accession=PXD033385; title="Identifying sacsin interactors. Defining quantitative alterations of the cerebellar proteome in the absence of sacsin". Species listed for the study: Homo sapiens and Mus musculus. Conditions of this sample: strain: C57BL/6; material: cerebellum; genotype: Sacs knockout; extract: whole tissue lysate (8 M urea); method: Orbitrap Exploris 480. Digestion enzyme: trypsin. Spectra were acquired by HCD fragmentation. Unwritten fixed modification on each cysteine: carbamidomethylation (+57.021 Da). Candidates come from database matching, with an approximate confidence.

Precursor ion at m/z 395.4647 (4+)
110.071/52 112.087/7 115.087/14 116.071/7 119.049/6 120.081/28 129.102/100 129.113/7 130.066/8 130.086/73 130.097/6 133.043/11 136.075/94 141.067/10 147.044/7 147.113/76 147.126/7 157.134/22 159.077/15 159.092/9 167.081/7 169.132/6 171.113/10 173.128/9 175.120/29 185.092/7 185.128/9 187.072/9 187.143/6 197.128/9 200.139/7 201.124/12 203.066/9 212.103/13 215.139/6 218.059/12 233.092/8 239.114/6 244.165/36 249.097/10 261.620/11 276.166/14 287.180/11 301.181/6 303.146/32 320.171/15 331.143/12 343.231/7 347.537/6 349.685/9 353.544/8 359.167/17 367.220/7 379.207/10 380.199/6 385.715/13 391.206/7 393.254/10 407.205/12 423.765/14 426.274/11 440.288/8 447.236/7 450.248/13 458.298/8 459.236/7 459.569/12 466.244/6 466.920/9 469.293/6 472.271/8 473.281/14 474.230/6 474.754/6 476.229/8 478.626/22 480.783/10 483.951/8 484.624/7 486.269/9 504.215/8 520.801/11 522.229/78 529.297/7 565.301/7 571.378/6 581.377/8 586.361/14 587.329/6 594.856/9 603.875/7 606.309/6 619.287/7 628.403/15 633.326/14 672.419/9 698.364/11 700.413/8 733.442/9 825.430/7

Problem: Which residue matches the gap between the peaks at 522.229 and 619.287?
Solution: Gap: 97.058 | Match: proline (P) | Residue mass: 97.053

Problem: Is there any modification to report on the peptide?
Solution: The answer is no.

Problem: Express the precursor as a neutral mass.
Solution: 1577.830 Da = 4 × (m/z − 1.00728).

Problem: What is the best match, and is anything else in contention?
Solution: YRSDPNLARYPVK (99%)

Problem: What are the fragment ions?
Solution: 112.087 [R-NH3 immonium], 129.102 [y1-H2O], 129.113 [R immonium], 130.086 [y1-NH3], 136.075 [Y immonium], 147.113 [y1], 261.620 [b4^2], 303.146 [b2-NH3], 320.171 [b2], 343.231 [y3], 359.167 [int(RSD)], 367.220 [y6^2], 379.207 [a3], 391.206 [precursor-NH3^4], 407.205 [b3], 423.765 [y7^2], 459.236 [b8^2], 472.271 [y8-NH3^2], 480.783 [y8^2], 504.215 [b4-H2O], 520.801 [y9-NH3^2], 522.229 [b4], 619.287 [b5], 733.442 [y6]

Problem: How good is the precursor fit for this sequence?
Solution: Calc. m/z 395.4651, error -1.1 ppm.